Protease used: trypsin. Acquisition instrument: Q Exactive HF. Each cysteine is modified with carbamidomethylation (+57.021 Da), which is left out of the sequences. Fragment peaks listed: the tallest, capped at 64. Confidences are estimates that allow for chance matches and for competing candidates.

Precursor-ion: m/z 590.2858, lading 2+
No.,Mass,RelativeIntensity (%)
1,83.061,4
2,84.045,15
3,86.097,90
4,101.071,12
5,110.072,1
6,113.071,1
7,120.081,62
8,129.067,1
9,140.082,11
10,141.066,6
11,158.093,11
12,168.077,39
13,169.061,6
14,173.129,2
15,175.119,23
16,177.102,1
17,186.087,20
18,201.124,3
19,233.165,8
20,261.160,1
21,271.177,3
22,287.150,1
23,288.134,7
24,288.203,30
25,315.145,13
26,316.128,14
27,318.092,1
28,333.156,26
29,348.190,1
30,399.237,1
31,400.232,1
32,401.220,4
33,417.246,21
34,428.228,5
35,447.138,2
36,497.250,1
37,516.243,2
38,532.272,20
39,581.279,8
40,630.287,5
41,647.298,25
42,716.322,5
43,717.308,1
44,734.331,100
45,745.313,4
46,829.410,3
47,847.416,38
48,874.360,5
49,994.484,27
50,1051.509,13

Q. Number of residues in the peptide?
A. 10 amino acid residues.

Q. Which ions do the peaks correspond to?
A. immonium E-18 at 84.045; immonium L/I at 86.097; a(1) at 101.071; immonium F at 120.081; a(2) at 158.093; b(2)-18 at 168.077; b(2)-17 at 169.061; int(LS-28) at 173.129; y(1) at 175.119; b(2) at 186.087; int(LS) at 201.124; int(FL-28) at 233.165; int(FL) at 261.160; y(2)-17 at 271.177; y(2) at 288.203; b(3)-18 at 315.145; b(3)-17 at 316.128; int(SDD) at 318.092; b(3) at 333.156; int(FLS) at 348.190; y(3)-18 at 399.237; y(3) at 417.246; b(4)-18 at 428.228; int(SDDE) at 447.138; b(5)-17 at 516.243; y(4) at 532.272; p-18^2 at 581.279; b(6)-18 at 630.287; y(5) at 647.298; y(6)-18 at 716.322; y(6)-17 at 717.308; y(6) at 734.331; b(7)-18 at 745.313; y(7)-18 at 829.410; y(7) at 847.416; b(8)-18 at 874.360; y(8) at 994.484; y(9) at 1051.509

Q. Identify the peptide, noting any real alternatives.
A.
#1 QGFLSDDELR | confident, 99%

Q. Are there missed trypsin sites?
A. Count: 0.

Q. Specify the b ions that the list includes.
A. b2 and b3.

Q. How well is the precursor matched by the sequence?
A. Calculated m/z 590.2857 implies an error of +0.2 ppm.